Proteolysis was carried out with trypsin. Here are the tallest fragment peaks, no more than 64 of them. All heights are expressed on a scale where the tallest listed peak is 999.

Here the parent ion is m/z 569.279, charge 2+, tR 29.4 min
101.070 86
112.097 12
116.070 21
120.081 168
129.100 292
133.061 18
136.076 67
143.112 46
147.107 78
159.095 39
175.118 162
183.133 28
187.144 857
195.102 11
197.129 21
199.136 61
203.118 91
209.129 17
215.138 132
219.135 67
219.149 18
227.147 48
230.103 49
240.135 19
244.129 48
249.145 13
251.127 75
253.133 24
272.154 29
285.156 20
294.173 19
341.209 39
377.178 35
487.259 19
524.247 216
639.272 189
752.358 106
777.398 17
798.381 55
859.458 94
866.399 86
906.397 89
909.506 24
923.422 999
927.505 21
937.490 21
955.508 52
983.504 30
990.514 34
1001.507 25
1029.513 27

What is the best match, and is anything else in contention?
1) TIGNLDFSDR, probability 0.99

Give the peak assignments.
175.12 y1 +R
377.18 y3 +SD
524.25 y4 +F
639.27 y5 +D
752.36 y6 +L
866.40 y7 +N
923.42 y8 +G
215.14 b2 +TI
906.40 y8-NH3
197.13 b2-H2O
187.14 a2
285.16 IGN internal
120.08 F immonium

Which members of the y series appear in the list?
y1, y3, y4, y5, y6, y7 and y8.

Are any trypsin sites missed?
Missed sites: 0.

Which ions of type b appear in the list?
b2.

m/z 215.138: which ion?
The m/z 215.138 peak is b2, meaning the first 2 residues (TI), charge 1+.